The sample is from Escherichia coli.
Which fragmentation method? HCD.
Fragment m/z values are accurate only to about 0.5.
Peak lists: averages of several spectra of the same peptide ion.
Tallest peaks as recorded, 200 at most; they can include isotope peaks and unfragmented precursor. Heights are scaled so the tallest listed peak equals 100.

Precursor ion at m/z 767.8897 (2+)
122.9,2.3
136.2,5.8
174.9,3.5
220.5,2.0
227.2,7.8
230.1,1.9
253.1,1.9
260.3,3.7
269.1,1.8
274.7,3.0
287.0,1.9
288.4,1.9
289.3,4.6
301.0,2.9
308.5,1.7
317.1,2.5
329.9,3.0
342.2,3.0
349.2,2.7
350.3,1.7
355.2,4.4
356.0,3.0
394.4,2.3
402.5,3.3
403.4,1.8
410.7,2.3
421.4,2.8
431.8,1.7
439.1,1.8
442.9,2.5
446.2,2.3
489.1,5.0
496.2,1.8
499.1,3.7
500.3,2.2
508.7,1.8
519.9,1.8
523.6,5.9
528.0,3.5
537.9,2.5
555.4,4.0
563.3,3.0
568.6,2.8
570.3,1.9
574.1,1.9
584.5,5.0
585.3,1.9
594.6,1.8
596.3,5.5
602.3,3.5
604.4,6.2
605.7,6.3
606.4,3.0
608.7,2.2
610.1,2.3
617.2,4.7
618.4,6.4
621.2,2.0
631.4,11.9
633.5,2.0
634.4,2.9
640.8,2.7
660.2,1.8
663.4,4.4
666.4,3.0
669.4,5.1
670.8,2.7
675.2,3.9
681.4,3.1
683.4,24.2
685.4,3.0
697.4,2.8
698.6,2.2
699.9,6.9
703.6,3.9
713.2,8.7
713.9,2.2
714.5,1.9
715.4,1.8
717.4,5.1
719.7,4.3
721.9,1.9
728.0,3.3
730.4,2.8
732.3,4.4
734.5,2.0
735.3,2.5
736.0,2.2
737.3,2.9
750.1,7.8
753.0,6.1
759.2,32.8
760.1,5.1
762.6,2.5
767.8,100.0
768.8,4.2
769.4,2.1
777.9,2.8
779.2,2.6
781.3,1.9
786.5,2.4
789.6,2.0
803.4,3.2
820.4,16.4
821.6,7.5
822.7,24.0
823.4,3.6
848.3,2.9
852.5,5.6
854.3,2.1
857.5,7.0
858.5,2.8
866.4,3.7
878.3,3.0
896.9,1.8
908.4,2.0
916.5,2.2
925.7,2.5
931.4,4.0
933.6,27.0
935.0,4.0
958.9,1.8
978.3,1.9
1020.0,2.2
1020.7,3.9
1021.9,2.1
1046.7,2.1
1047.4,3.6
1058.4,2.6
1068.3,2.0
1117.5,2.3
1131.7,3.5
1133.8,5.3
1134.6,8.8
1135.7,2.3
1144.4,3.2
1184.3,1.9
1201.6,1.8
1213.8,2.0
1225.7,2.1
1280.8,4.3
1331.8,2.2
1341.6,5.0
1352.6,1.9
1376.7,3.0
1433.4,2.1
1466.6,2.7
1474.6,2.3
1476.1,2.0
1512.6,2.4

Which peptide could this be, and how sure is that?
TGDNTLIHSHGINR
Conf.: confident, 99%

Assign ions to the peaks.
289.3 = y2, 596.3 = y5, 683.4 = y6, 820.4 = y7, 410.7 = y7^2, 933.6 = y8, 1046.7 = y9, 631.4 = y11^2, 1376.7 = y12, 717.4 = y13^2, 489.1 = b5, 602.3 = b6, 715.4 = b7, 852.5 = b8, 666.4 = y6-NH3, 916.5 = y8-NH3, 697.4 = b7-H2O, 759.2 = precursor-H2O^2, 821.6 = y7+i

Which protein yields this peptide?
Hydrogenase-2 small chain (hybO, P69741), residues 2 to 15.

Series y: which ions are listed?
y2, y5, y6, y7, y8, y9, y11, y12 and y13.

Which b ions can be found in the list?
b5, b6, b7 and b8.